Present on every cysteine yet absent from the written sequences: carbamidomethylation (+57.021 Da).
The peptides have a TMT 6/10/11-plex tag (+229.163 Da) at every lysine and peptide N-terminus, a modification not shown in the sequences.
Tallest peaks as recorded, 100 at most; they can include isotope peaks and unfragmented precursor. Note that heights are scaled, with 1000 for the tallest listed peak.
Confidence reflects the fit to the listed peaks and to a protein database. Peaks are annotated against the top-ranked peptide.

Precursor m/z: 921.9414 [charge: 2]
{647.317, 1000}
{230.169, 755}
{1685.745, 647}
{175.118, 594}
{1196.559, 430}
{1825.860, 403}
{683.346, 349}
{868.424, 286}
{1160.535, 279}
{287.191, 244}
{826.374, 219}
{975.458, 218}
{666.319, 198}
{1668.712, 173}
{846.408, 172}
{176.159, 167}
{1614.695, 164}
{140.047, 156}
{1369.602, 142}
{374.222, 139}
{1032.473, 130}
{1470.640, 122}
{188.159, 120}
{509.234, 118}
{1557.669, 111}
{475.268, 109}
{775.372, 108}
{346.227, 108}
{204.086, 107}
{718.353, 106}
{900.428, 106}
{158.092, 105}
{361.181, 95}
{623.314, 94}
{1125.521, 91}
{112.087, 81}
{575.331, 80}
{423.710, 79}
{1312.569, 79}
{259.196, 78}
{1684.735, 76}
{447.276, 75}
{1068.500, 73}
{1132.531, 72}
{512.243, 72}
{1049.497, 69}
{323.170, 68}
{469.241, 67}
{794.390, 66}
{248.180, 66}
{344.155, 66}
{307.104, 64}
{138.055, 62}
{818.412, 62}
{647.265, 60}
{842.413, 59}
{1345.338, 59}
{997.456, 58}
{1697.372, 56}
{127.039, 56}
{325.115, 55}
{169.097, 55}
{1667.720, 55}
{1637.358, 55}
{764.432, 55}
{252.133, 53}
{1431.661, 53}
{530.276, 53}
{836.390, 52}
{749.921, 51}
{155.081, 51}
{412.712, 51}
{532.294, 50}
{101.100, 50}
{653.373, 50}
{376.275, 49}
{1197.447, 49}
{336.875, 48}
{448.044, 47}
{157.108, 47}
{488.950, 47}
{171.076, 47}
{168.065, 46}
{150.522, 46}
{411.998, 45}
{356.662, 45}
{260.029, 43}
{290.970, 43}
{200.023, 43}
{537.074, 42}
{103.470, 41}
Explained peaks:
y1 +R	175.12
y3 +GQ(deam)	361.18
y7	683.35
y9 +GQ	868.42
y10 +E	997.46
y11 +A	1068.50
y12 +G	1125.52
y13 +A	1196.56
b1 +G	287.19
b2 +S	374.22
b3 +T	475.27
b4 +G	532.29
b5 +D	647.32
b6 +A	718.35
b7 +G	775.37
b8 +A	846.41
b9 +E	975.46
b10 +G	1032.47
b11 +Q	1160.54
y1-H2O	157.11
y1-NH3	158.09
y3-NH3	344.16
y5-NH3	512.24
y7-NH3	666.32
a1	259.20
a2	346.23
a3	447.28
a8	818.41
a11	1132.53
internal PG	155.08
internal PA	169.10
internal PGP	252.13
internal PGPA	323.17
internal PGPAGQ(deam)	509.23
imm R-NH3	112.09
cleaved tag	230.17
Peptide: GSTGDAGAEGQPGPAGQ(deam)R, 98%
Molecular formula: C71[13C]4H120N23[15N]O30; Calculated mass: 1841.8707 Da; Matched intensity: 57%; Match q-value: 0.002; Protein: Fibrillar collagen NC1 domain-containing protein (NEMVEDRAFT_v1g240903, A7RV65); Precursor neutral mass: 1841.868 Da

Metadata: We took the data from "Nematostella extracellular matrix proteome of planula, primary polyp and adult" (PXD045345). Material from Nematostella vectensis was analysed. Experimental condition: material: decellularized mesoglea (extracellular matrix). Enzyme used for proteolysis: trypsin. Measurements were performed with Q Exactive as the instrument.